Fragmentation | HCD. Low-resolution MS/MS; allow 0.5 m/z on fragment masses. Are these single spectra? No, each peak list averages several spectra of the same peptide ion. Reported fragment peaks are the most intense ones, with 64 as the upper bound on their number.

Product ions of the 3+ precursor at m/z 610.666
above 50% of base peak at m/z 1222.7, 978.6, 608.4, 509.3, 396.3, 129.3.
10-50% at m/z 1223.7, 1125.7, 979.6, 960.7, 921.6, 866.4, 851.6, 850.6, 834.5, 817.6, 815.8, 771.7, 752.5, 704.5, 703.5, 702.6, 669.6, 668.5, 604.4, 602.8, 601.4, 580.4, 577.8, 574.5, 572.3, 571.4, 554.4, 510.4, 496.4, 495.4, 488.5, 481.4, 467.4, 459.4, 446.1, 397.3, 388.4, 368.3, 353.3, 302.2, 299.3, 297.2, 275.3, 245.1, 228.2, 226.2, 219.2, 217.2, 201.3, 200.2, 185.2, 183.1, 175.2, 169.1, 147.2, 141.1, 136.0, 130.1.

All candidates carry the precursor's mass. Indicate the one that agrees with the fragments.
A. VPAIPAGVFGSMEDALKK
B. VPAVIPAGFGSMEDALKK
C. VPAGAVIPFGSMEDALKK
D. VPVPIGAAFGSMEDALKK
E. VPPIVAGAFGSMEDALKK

It is C, VPAGAVIPFGSMEDALKK.

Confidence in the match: 99%
Matched peaks: {"147.2": "y1", "169.1": "a2", "275.3": "y2", "368.3": "a5", "388.4": "y3", "396.3": "b5", "397.3": "b5 isotope", "459.4": "y4", "467.4": "a6", "495.4": "b6", "496.4": "b6 isotope", "554.4": "y10-H2O++", "574.5": "y5", "577.8": "y17+++", "608.4": "b7", "668.5": "y12++", "703.5": "y6", "704.5": "y6 isotope", "817.6": "y16++", "834.5": "y7", "921.6": "y8", "978.6": "y9", "979.6": "y9 isotope", "1125.7": "y10", "1222.7": "y11", "1223.7": "y11 isotope"}